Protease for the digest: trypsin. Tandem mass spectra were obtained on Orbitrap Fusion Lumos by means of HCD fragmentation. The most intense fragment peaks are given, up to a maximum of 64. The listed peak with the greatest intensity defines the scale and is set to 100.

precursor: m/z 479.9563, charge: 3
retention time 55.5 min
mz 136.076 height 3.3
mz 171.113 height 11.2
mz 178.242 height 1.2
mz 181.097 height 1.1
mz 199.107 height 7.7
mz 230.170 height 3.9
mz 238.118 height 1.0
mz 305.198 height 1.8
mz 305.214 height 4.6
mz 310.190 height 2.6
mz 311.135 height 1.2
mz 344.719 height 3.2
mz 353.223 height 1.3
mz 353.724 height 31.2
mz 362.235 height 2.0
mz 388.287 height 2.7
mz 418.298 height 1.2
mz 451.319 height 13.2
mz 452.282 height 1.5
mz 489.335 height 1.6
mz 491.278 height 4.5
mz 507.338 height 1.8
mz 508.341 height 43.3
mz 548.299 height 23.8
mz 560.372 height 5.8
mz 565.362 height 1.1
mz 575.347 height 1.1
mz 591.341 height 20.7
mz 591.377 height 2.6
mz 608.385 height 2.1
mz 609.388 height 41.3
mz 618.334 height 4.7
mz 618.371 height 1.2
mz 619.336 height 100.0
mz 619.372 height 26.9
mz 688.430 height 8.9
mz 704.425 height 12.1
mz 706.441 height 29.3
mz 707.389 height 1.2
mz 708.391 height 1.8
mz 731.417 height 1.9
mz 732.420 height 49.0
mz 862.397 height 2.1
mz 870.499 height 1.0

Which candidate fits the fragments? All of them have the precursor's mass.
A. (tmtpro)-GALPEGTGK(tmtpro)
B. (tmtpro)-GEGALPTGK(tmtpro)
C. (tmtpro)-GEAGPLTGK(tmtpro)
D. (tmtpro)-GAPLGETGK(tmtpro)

Candidate B. The number of matched b and y ions is 5 for A, 11 for B, 7 for C and 5 for D.

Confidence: 99%
Identified fragments: 171.11 is internal PT-28, 181.10 is internal PT-18, 199.11 is internal PT, 305.20 is y3^2, 305.21 is tag ion, 344.72 is y4-18^2, 353.72 is y4^2, 362.24 is b1, 451.32 is y1, 491.28 is b2, 508.34 is y2, 548.30 is b3, 591.34 is a4, 591.38 is y3-18, 609.39 is y3, 619.34 is b4, 688.43 is y4-18, 704.43 is a5, 706.44 is y4, 732.42 is b5